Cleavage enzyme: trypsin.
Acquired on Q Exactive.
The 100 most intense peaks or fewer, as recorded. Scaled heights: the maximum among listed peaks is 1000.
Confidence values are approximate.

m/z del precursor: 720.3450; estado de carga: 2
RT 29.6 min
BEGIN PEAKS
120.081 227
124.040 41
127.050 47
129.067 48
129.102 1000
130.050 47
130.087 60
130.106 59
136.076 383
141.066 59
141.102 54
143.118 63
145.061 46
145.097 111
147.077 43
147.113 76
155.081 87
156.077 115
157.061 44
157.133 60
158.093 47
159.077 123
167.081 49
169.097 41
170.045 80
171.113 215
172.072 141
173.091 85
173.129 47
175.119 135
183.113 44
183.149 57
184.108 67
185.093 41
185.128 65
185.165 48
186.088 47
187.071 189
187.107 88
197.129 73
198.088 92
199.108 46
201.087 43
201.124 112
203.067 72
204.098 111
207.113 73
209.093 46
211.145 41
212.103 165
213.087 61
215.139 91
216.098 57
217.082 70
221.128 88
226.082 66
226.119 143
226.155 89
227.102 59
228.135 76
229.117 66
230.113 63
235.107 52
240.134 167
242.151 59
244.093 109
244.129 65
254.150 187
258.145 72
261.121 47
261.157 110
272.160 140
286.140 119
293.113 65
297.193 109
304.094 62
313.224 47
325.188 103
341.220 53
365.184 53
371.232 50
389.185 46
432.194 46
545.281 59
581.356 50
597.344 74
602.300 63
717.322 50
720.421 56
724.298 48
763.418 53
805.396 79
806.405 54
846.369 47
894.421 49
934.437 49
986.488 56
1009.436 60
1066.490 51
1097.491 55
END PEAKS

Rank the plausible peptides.
IGTAYEKMGDLGNA (99%)

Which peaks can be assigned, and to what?
- Imm-Y, 136.076
- b(2), 171.113
- y(2)-NH3, 187.071
- b(3)-H2O, 254.150
- internal-GTA-H2O, 212.103
- b(3), 272.160
- internal-GDL, 286.140
- y(2), 204.098
- y(3)-NH3, 244.093
- b(4)-H2O, 325.188
- y(8), 805.396
- internal-GTA, 230.113
- a(2), 143.118
- internal-MGD, 304.094
- y(10), 1097.491
- y(8) M+1, 806.405
- b(10), 1066.490
- y(9), 934.437
- y(2)-H2O, 186.088
- y(3), 261.121
- internal-EKM, 389.185
- internal-KMGD, 432.194

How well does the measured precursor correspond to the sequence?
theoretical_mz=720.3454; error=-0.5 ppm.

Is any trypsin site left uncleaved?
Yes: after K7 (1 in all).